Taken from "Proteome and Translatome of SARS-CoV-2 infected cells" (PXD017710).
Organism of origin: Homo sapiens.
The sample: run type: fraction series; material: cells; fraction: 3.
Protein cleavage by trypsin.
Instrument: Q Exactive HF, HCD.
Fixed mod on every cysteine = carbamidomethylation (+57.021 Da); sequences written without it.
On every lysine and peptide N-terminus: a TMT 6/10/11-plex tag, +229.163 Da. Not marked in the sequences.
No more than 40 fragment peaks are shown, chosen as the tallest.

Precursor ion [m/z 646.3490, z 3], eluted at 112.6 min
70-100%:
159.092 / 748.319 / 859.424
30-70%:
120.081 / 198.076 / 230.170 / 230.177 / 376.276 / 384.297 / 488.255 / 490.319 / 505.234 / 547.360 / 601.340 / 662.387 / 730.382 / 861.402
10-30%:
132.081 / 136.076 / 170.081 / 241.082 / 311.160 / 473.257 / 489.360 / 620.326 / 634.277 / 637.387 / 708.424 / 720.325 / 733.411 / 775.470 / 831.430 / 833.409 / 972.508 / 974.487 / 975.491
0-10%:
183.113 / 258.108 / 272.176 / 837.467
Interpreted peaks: 376.276 (y1 +K) | 490.319 (y2 +N) | 637.387 (y3 +F) | 708.424 (y4 +A) | 837.467 (y5 +E) | 488.255 (b2 +EE) | 601.340 (b3 +L) | 730.382 (b4 +E) | 859.424 (b5 +E) | 972.508 (b6 +L) | 831.430 (a5) | 120.081 (F immonium) | 230.170 (whole tag)
Plausible peptides:
1. EELEELQEAFNK, 99%
Modifications: only the fixed ones; Monoisotopic mass: 1936.0195 Da; Explained intensity: 39%; Bond coverage: 10 of 11; Protein: Plastin-1 (PLS1, Q14651); Location: 11-22; Organism: Homo sapiens; Order not fixed by the main ion series: E1-E2